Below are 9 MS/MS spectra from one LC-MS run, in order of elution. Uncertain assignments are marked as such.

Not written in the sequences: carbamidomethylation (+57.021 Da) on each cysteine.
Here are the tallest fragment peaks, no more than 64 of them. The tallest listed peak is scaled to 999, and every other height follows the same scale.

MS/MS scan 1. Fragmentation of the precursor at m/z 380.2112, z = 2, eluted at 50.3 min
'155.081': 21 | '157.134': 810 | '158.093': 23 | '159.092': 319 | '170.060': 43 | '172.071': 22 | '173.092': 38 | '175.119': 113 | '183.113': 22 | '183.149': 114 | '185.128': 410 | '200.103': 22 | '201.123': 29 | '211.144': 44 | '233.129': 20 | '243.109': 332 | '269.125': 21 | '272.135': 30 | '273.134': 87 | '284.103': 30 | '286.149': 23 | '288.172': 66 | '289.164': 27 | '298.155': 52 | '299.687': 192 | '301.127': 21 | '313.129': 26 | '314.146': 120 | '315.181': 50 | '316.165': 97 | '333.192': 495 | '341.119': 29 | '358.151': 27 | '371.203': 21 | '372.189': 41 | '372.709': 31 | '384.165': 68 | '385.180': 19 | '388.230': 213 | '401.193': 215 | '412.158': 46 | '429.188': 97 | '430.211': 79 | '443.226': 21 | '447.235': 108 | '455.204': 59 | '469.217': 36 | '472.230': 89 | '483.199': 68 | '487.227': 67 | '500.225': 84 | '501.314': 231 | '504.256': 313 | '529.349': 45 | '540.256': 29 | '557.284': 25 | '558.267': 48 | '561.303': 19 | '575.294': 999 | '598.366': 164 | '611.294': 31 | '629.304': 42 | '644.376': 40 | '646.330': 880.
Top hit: LAAGNWK
Conf.: 90%
Other possibilities: none
Interpreted peaks:
ion	m/z
y5	575.294
y6	646.330
a2	157.134
y2	333.192
b2	185.128
AGN internal	243.109
imm(W)	159.092
y4	504.256
AAGN internal	314.146
y3	447.235
y2-NH3	316.165
AGNW internal	429.188
NW-CO internal	273.134
y3-NH3	430.211
y4-NH3	487.227
y2-H2O	315.181
y5-NH3	558.267
y6-NH3	629.304
GNW internal	358.151
GN internal	172.071
AAG internal	200.103
NW internal	301.127
precursor-H2O²⁺	371.203

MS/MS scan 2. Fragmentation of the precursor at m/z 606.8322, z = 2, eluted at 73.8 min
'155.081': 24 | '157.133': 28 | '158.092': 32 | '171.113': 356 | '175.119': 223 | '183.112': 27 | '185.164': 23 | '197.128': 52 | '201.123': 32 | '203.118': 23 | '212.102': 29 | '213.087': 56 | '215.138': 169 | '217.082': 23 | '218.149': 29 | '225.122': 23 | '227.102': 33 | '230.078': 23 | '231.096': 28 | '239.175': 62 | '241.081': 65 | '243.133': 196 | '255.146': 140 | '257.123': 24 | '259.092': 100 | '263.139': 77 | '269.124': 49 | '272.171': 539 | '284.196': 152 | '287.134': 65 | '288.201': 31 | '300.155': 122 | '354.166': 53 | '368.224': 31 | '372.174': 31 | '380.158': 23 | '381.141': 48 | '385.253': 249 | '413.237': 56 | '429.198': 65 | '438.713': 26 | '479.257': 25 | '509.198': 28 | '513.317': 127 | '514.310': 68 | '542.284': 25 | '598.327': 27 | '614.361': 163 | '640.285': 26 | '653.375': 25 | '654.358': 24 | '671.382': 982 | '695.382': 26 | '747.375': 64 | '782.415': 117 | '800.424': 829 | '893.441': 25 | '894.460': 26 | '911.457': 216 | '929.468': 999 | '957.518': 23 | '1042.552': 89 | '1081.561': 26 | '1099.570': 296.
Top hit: unassigned

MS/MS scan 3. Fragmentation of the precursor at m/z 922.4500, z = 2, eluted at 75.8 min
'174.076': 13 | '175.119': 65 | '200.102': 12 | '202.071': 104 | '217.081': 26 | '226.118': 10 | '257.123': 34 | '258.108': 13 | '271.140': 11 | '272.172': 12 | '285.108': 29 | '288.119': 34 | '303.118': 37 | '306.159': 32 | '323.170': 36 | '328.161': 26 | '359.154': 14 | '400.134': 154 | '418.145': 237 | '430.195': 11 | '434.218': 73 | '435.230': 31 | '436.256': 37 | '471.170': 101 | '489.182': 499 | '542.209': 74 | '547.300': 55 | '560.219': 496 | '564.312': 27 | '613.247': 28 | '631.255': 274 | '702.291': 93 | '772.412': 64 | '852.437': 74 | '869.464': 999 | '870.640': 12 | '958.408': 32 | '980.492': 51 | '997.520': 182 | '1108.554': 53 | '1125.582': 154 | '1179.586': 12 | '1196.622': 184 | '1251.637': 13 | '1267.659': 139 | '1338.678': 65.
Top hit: unidentified

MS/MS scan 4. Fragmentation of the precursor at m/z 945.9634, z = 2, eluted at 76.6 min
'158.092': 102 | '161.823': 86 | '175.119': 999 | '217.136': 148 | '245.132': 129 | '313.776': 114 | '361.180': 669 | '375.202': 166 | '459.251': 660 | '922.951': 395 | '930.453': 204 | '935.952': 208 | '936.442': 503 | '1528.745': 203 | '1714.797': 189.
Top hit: no confident match

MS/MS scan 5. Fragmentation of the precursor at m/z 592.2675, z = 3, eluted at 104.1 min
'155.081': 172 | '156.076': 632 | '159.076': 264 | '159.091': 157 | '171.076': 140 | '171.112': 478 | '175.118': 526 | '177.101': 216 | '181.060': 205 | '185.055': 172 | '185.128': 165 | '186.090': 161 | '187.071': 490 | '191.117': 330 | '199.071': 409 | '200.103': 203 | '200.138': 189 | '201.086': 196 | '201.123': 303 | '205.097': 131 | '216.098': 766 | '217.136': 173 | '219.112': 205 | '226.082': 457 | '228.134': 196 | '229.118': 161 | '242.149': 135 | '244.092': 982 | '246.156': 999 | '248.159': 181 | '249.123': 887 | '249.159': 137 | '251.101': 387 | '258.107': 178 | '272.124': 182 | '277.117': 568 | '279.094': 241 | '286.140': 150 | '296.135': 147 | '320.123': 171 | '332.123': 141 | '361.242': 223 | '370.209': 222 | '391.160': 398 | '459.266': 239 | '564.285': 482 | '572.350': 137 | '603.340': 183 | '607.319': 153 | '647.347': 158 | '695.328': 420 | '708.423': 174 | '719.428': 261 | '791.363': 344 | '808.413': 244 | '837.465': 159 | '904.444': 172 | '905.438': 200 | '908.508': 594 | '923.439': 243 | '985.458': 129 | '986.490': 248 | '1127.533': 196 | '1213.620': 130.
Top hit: unidentified

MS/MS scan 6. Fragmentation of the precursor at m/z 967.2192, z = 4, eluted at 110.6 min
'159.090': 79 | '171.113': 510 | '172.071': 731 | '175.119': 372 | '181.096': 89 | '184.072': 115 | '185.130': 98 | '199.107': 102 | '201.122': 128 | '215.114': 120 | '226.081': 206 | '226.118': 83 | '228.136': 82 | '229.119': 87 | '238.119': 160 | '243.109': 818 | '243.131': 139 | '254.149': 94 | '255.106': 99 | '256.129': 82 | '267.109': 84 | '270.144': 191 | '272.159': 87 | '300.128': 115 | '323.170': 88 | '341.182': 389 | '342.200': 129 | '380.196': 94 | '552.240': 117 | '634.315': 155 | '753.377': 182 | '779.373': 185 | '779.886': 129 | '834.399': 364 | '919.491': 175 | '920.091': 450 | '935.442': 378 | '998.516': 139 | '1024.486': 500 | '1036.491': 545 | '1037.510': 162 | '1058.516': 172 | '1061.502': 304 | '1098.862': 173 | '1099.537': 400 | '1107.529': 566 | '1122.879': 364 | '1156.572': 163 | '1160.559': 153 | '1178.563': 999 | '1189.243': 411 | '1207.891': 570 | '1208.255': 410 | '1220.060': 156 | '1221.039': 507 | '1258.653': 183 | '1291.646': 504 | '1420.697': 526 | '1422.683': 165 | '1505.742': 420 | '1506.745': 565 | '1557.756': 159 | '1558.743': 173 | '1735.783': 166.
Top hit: none found

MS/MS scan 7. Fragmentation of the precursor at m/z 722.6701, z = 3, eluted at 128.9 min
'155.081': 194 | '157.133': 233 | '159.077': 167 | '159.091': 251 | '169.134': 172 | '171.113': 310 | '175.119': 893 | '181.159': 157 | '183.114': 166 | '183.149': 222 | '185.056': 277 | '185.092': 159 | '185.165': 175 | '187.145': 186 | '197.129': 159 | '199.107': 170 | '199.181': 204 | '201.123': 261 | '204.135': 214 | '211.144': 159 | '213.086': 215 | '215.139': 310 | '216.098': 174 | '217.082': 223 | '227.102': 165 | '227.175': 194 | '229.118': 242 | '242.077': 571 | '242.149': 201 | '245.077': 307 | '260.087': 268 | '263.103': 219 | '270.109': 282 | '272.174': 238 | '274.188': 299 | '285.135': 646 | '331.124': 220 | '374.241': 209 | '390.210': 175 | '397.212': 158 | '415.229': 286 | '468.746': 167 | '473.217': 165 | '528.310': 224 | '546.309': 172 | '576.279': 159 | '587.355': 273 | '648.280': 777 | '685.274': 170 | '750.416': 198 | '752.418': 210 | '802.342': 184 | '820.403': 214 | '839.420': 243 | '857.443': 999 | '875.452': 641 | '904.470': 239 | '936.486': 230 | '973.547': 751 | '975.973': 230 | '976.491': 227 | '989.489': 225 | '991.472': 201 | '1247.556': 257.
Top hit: not identified

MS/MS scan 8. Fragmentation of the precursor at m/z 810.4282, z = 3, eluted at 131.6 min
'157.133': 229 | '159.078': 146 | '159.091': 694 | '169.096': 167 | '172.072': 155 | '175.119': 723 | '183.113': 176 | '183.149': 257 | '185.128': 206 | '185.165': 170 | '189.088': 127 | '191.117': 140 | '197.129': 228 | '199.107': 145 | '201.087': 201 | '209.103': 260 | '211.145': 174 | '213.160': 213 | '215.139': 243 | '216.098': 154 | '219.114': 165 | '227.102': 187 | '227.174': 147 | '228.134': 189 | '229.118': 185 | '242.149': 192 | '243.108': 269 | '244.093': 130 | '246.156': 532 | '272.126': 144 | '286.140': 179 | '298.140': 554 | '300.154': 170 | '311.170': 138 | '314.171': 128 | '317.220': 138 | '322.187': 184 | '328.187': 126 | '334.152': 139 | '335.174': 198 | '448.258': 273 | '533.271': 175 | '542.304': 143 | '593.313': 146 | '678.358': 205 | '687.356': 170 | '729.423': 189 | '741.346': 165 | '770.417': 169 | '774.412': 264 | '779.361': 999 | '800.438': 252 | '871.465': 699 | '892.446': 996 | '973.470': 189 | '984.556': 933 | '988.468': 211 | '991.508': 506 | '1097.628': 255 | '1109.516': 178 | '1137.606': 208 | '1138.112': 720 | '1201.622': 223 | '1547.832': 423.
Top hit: not identified
Seems to contain ions of: KAMLQDIAILTGGQVISEDLGMK (3+), giving y3 335.174, y4 448.258, y7 779.361, b7 800.438, b8 871.465, y8 892.446, b9 984.556, y9 991.508

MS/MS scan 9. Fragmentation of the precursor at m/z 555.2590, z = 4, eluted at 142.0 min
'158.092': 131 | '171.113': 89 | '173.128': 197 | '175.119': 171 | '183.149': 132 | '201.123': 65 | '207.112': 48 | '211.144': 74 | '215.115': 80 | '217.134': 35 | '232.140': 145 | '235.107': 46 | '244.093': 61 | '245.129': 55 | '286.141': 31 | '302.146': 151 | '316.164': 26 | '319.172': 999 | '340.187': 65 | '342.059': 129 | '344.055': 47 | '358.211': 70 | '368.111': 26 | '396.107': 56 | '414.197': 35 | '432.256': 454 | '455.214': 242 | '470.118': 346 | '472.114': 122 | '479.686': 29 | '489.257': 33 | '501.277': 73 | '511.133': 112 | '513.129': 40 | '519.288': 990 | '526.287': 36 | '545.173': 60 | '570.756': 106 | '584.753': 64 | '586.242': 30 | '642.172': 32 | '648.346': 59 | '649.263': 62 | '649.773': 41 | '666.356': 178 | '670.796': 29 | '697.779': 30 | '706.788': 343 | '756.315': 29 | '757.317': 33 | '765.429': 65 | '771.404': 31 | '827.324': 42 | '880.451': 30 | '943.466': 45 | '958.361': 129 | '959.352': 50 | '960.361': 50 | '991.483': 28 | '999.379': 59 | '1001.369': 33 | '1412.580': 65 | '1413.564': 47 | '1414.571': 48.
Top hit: not identified

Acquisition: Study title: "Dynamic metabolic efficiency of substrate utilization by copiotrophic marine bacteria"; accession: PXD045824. Organisms in this study: Alteromonas macleodii and Ruegeria pomeroyi DSS-3. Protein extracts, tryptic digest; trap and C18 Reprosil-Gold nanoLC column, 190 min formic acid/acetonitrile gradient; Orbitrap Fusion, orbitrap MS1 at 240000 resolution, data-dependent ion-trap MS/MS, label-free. The sample: strain: DSS-3; material: cells; medium: acetate. Peptides were generated by digestion with trypsin. The instrument in this experiment was Orbitrap Fusion.